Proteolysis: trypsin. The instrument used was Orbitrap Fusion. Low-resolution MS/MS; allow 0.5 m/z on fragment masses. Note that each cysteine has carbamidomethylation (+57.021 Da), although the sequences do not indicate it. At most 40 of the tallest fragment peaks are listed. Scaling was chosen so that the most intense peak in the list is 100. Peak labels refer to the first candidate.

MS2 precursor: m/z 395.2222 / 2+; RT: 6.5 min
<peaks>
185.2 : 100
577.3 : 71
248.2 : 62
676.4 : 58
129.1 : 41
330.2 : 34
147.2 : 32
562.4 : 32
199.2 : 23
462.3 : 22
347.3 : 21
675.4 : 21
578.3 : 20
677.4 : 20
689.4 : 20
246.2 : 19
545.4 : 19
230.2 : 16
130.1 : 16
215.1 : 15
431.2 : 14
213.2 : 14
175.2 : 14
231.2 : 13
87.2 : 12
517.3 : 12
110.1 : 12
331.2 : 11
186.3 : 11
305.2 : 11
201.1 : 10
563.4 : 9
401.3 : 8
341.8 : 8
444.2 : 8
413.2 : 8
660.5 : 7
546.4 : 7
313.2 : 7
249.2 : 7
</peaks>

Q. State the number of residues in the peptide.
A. Residue count: 7.

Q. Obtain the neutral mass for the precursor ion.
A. It is 788.430 Da, since (m/z − 1.00728) × 2 gives that value.

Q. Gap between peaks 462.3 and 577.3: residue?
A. Between the peaks lies a gap of 115.0, matching aspartate (D), for which the residue mass is 115.0.

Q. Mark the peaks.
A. y1 +K at 147.2, y2 +T at 248.2, y3 +V at 347.3, y4 +D at 462.3, y5 +D at 577.3, y6 +V at 676.4, b2 +LV at 213.2, y1-H2O at 129.1, y2-H2O at 230.2, y4-H2O at 444.2, a2 at 185.2, y5 13C at 578.3, y6 13C at 677.4

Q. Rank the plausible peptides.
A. LVDDVTK [near certain]